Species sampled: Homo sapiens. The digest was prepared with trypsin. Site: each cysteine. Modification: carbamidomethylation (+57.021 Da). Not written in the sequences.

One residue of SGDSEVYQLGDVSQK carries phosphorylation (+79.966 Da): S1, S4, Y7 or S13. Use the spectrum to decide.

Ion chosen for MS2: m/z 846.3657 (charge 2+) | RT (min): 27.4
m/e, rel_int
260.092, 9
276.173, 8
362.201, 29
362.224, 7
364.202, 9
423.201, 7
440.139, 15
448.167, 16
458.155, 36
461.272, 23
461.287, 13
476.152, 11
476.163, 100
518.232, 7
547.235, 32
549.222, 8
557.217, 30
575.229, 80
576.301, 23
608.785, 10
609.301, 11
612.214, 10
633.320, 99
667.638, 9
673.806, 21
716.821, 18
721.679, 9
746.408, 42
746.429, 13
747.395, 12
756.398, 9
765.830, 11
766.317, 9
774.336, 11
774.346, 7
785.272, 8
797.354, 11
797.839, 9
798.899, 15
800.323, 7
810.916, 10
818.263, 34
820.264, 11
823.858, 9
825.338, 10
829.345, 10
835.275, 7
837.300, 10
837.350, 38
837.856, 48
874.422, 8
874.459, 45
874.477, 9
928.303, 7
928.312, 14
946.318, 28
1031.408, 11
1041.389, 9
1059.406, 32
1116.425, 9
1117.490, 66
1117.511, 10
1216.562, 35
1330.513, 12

b5 at 476.163, b6 at 575.229 and y9 at 1117.490 will fit Y7 but will not fit S4. Ion(s) b5 at 476.163, b6 at 575.229 and y9 at 1117.490: match for Y7, no match for S1. Ion evidence (y6 at 633.320, y7 at 746.408 and y8 at 874.459) fits Y7, not S13. Y7 bears the modification, and the peptide is SGDSEVY[Phospho]QLGDVSQK.

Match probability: 0.99
Fragment ions: 476.163 -> b5; 633.320 -> y6; 575.229 -> b6; 1117.490 -> y9; 837.856 -> p-NH3++; 874.459 -> y8; 746.408 -> y7; 837.350 -> p-H2O++; 458.155 -> b5-H2O; 1216.562 -> y10; 818.263 -> b7; 1059.406 -> b9; 547.235 -> a6; 557.217 -> b6-H2O; 362.201 -> y3; 946.318 -> b8; 461.272 -> y4; 576.301 -> y5; 716.821 -> y12++; 448.167 -> a5; 928.312 -> b8-H2O; 1330.513 -> b12; 1031.408 -> a9; 765.830 -> y13-NH3++; 774.336 -> y13++; 608.785 -> y10++; 1116.425 -> b10; 260.092 -> b3; 1041.389 -> b9-H2O